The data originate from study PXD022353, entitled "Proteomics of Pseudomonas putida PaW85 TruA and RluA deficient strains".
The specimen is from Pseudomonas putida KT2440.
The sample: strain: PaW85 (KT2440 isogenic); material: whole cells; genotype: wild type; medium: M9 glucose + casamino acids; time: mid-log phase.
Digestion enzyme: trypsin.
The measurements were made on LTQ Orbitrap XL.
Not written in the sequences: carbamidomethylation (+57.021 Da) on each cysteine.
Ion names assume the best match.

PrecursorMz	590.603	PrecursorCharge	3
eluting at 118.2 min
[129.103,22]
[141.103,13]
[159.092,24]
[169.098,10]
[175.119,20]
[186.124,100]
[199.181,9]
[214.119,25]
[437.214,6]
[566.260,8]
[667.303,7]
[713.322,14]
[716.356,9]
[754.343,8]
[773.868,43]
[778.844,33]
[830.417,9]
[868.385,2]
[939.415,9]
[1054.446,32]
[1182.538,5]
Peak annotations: y1 (175.119), y3 (437.214), y4 (566.260), y5 (667.303), y6 (754.343), y7 (868.385), y8 (939.415), y9 (1054.446), y10 (1182.538), y12++ (713.322), y13++ (778.844), b2 (214.119), b6 (716.356), a2 (186.124), Imm-W (159.092)
Interpretation: NVMGWKDANSTEFDR (high, 99%)
Modifications: none; Molecular formula: C75H112N22O26S; Monoisotopic mass: 1768.7839 Da; Bond coverage: 11 of 14; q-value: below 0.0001; Protein match: CTP synthase (pyrG, Q88MG1); Measured neutral mass: 1768.787 Da; Order not shown by the fragments: N1-V2, G4-W5, F13-D14